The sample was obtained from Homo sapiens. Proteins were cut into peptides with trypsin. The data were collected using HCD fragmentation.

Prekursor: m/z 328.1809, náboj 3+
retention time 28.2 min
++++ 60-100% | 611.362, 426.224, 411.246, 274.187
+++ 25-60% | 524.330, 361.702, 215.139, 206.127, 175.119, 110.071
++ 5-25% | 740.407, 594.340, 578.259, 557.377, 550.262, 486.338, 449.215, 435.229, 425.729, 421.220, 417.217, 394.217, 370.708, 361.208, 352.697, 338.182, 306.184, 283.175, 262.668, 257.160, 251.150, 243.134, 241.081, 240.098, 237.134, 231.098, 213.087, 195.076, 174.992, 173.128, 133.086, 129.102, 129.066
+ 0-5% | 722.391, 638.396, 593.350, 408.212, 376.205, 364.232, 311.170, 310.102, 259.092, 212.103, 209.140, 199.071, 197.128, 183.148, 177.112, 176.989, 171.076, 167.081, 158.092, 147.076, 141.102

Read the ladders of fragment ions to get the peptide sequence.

For precursor m/z 328.1809 and charge 3+: neutral mass 981.521 Da.

With water plus a proton (19.018) as the starting point, the y ladder from the C-terminus reads:
y1 175.119: +156.101 = R
y2 274.187: +99.068 = V
y3 411.246: +137.059 = H
y4 524.330: +113.084 = L/I
y5 611.362: +87.032 = S
y6 740.407: +129.045 = a mass that would fit E
Interval from the last y ion to the full peptide (MH+): 242.12 = possibly E + L/I, or K + N, or N + Q

Putting the steps together: [242.12][129.045]SLHVR. This is not a full sequence. Read L as L or I.

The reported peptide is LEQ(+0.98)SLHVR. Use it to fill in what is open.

242.12 = LE (calculated 242.127)
129.045 = Q(+0.98) (calculated 129.043)
The peptide's calculated mass is 981.524 Da.

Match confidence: high, 99%
Explained peaks:
- 175.119: y(1)
- 274.187: y(2)
- 411.246: y(3)
- 206.127: y(3)^2
- 524.330: y(4)
- 262.668: y(4)^2
- 611.362: y(5)
- 306.184: y(5)^2
- 740.407: y(6)
- 370.708: y(6)^2
- 435.229: y(7)^2
- 243.134: b(2)
- 158.092: y(1)-NH3
- 257.160: y(2)-NH3
- 394.217: y(3)-NH3
- 593.350: y(5)-H2O
- 594.340: y(5)-NH3
- 722.391: y(6)-H2O
- 361.702: y(6)-H2O^2
- 426.224: y(7)-H2O^2
- 215.139: a(2)
- 209.140: int(HV-CO)
- 231.098: int(EQ(+0.98)-CO)
- 237.134: int(HV)
- 241.081: int(EQ(+0.98)-H2O)
- 251.150: int(LH)
- 259.092: int(EQ(+0.98))
- 338.182: int(SLH)
- 110.071: immonium H